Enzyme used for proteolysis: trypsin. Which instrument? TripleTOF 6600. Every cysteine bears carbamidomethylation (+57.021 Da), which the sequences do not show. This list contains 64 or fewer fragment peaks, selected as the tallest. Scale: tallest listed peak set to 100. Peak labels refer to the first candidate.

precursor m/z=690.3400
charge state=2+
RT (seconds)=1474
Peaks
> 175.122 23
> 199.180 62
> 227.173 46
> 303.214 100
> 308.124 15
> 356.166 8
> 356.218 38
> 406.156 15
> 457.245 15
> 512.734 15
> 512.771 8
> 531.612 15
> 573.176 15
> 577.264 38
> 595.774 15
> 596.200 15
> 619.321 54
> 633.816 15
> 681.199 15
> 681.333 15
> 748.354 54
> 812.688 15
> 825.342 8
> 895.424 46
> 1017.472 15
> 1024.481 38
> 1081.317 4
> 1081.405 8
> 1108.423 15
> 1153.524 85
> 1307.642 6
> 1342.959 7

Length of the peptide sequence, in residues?
A total of 12 residues.

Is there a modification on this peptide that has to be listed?
No.

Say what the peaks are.
175.122  y1
303.214  y2
619.321  y6
748.354  y7
895.424  y8
1024.481  y9
512.734  y9++
1153.524  y10
577.264  y10++
227.173  b2
356.218  b3
457.245  y4-H2O
199.180  a2
681.333  parent-H2O++

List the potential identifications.
LLEEFESGGDKR (confident, 99%)